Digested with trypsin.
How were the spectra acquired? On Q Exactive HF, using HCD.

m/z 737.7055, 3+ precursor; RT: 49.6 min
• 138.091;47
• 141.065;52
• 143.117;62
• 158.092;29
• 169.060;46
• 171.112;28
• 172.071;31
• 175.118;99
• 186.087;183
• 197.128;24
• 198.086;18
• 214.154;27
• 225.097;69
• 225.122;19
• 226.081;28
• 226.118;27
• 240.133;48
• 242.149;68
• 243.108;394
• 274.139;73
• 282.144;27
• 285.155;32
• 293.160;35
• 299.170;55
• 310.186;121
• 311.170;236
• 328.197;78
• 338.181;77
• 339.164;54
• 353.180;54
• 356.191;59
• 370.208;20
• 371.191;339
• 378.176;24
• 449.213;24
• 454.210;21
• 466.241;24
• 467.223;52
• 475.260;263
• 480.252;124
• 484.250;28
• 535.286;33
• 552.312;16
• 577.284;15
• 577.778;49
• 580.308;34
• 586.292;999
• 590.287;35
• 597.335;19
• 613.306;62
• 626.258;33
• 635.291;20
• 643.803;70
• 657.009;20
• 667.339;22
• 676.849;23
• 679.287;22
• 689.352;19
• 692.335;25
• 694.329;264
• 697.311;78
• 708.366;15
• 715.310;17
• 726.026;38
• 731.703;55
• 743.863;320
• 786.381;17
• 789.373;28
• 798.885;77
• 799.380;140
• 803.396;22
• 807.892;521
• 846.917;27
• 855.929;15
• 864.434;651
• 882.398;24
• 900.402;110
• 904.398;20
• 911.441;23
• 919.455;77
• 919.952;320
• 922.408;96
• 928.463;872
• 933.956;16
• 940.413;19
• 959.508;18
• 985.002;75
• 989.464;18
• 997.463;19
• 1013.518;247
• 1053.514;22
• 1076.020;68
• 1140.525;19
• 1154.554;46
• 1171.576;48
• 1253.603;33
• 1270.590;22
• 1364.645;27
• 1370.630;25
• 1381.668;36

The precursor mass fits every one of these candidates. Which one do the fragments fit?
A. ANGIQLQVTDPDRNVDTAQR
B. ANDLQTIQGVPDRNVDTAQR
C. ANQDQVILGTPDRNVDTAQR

A
Count the b and y ions that match: 22 for A, 12 for B and 12 for C.

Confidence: 99%
Assigned peaks: 143.117 internal GI-28, 158.092 a2, 169.060 b2-17, 171.112 internal GI, 172.071 internal NG, 175.118 y1, 186.087 b2, 214.154 internal IQ-28, 225.097 b3-18, 226.081 b3-17, 242.149 internal IQ, 243.108 b3, 285.155 internal NGI, 299.170 internal GIQ, 328.197 a4, 338.181 b4-18, 339.164 b4-17, 356.191 b4, 370.208 internal QLQ, 466.241 b5-18, 467.223 b5-17, 475.260 y4, 480.252 y8^2, 484.250 b5, 577.284 y10-18^2, 577.778 y10-17^2, 580.308 b6-17, 586.292 y10^2, 590.287 y5, 597.335 b6, 635.291 y11-17^2, 643.803 y11^2, 657.009 y17^3, 689.352 y6, 694.329 y12^2, 708.366 b7-17, 731.703 prec-18^3, 743.863 y13^2, 798.885 y14-18^2, 799.380 y14-17^2, 803.396 y7, 807.892 y14^2, 864.434 y15^2, 919.455 b17^2, 919.952 y16-17^2, 928.463 y16^2, 985.002 y17^2, 1013.518 y18^2, 1154.554 y10-17, 1171.576 y10, 1370.630 y12-17